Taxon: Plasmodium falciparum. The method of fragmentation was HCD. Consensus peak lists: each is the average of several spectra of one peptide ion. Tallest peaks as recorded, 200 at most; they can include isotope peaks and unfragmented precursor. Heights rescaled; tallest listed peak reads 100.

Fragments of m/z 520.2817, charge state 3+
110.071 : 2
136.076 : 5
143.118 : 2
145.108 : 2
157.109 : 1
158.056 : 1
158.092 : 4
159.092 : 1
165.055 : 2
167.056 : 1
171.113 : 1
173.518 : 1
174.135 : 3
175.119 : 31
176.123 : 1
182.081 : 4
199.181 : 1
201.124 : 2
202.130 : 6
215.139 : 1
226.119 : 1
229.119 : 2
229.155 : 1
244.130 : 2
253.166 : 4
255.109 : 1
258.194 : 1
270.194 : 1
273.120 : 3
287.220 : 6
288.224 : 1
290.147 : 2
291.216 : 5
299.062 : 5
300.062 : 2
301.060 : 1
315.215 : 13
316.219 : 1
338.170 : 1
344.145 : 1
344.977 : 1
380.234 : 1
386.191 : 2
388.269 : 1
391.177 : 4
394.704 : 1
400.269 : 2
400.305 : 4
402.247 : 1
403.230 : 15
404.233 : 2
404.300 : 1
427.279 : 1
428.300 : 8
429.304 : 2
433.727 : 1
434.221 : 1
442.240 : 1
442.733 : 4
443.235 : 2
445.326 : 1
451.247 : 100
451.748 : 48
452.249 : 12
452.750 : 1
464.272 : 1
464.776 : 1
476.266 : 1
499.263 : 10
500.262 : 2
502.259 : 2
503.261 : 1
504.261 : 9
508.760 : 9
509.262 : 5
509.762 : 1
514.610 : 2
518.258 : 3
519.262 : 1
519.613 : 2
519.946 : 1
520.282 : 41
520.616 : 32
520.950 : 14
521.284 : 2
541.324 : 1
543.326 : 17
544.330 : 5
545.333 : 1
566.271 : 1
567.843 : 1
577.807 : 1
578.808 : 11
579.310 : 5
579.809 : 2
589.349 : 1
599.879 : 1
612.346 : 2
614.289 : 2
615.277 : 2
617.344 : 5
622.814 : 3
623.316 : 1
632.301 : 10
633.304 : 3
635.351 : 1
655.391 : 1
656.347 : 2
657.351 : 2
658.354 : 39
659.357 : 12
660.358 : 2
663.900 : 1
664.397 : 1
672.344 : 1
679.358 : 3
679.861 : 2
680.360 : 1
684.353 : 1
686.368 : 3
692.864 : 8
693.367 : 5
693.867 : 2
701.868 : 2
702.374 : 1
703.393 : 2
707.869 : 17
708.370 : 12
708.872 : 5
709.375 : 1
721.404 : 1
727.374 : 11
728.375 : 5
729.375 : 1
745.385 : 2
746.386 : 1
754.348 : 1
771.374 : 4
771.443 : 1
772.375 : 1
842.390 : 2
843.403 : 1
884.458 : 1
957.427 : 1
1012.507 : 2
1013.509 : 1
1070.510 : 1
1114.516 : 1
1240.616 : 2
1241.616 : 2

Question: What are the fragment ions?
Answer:
- 145.108: intact tag
- 157.109: y1-H2O
- 158.092: y1-NH3
- 174.135: a1
- 175.119: y1
- 176.123: y1 13C
- 201.124: int(LD-CO)
- 202.130: b1
- 229.119: int(LD)
- 270.194: int(LR)
- 273.120: y2-NH3
- 287.220: a2
- 288.224: a2 13C
- 290.147: y2
- 315.215: b2
- 316.219: b2 13C
- 344.145: int(LDD)
- 394.704: y6++
- 400.305: a3
- 403.230: y3
- 404.233: y3 13C
- 428.300: b3
- 429.304: b3 13C
- 442.240: y7-H2O++
- 442.733: y7-NH3++
- 443.235: y7-NH3++ 13C
- 451.247: y7++
- 451.748: y7++ 13C
- 452.249: y7++ 13C2
- 452.750: y7++ 13C3
- 464.272: b7++
- 464.776: b7++ 13C
- 499.263: int(DLRN)
- 500.262: int(DLRN) 13C
- 508.760: y8++
- 509.262: y8++ 13C
- 509.762: y8++ 13C2
- 514.610: precursor-NH3+++
- 518.258: y4
- 519.262: y4 13C
- 520.282: precursor+++
- 520.616: precursor+++ 13C
- 520.950: precursor+++ 13C2
- 521.284: precursor+++ 13C3
- 543.326: b4
- 544.330: b4 13C
- 545.333: b4 13C2
- 566.271: y9++
- 578.808: b9++
- 579.310: b9++ 13C
- 579.809: b9++ 13C2
- 614.289: y5-H2O
- 615.277: y5-NH3
- 622.814: y10++
- 623.316: y10++ 13C
- 632.301: y5
- 633.304: y5 13C
- 635.351: b10++
- 658.354: b5
- 659.357: b5 13C
- 660.358: b5 13C2
- 679.358: y11++
- 679.861: y11++ 13C
- 680.360: y11++ 13C2
- 684.353: b11-NH3++
- 692.864: b11++
- 693.367: b11++ 13C
- 693.867: b11++ 13C2
- 771.374: y6-NH3
- 771.443: b6
- 772.375: y6-NH3 13C
- 884.458: y7-NH3
- 1114.516: y9-NH3

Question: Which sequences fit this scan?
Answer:
* [iTRAQ4plex]-GLLDDLRNDLDR	confident, 99%

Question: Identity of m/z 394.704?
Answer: The ion y6++ accounts for m/z 394.704: the last 6 residues (RNDLDR), charge 2+.